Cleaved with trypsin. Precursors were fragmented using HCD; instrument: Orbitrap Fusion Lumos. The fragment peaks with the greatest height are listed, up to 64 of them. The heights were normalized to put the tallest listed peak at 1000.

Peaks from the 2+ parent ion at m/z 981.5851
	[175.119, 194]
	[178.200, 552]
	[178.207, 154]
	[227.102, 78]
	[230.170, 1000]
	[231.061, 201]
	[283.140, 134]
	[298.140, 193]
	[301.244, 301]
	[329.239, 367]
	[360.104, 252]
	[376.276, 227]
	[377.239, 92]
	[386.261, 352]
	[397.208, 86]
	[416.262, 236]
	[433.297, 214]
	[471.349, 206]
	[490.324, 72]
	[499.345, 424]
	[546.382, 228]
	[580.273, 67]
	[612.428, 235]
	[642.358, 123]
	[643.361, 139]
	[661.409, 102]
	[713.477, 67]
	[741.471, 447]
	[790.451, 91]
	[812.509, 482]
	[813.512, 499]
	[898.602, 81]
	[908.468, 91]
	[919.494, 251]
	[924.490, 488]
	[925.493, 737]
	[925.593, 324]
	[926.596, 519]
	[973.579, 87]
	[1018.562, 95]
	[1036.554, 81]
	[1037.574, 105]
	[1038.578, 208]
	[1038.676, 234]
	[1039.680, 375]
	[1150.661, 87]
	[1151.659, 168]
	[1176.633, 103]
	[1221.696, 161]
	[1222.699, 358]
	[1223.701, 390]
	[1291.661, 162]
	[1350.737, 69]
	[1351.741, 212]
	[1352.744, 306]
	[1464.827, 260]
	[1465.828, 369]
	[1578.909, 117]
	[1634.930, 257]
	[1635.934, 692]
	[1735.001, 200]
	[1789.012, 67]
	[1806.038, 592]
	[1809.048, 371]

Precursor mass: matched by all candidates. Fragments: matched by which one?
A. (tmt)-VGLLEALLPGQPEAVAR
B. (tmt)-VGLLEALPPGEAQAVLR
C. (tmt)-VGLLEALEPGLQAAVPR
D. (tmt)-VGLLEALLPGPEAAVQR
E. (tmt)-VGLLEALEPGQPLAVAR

(A)
b and y ions that find a matching peak: 16 for A, 12 for B, 12 for C, 14 for D and 13 for E.

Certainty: 99%
Peak annotations: {"175.12": "y_1", "230.17": "cleaved tag", "283.14": "int PGQ", "298.14": "int PEA", "301.24": "a_1", "329.24": "b_1", "386.26": "b_2", "397.21": "int PEAV", "416.26": "y_4", "471.35": "a_3", "499.35": "b_3", "580.27": "int PGQPEA", "612.43": "b_4", "642.36": "y_6", "713.48": "a_5", "741.47": "b_5", "812.51": "b_6", "813.51": "b_6 iso1", "924.49": "y_9", "925.59": "b_7", "1037.57": "y_10", "1038.68": "b_8", "1150.66": "y_11", "1221.70": "y_12", "1350.74": "y_13"}